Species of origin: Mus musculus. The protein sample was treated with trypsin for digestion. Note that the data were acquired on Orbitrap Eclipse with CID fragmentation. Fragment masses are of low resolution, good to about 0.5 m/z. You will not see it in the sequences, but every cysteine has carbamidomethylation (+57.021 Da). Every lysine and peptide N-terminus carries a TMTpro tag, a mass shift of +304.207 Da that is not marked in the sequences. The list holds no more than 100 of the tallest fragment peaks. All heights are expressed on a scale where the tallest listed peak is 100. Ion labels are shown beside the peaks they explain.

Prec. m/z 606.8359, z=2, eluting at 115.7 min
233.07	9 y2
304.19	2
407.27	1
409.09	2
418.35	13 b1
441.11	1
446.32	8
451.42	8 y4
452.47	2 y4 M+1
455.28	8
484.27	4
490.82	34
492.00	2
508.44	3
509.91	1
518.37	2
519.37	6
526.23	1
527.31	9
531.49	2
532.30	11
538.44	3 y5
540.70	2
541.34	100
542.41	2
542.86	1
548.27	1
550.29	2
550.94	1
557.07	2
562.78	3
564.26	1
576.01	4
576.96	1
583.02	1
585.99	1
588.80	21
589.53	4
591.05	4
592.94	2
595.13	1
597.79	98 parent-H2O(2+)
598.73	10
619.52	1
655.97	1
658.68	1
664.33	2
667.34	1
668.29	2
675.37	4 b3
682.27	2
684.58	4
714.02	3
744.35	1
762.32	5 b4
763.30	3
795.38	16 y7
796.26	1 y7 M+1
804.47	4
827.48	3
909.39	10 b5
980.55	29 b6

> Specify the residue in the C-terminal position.
L/I (leucine or isoleucine).

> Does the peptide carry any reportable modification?
None to report.

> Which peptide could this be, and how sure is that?
LPCSFATL (almost certain, 98%)

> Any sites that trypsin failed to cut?
Zero.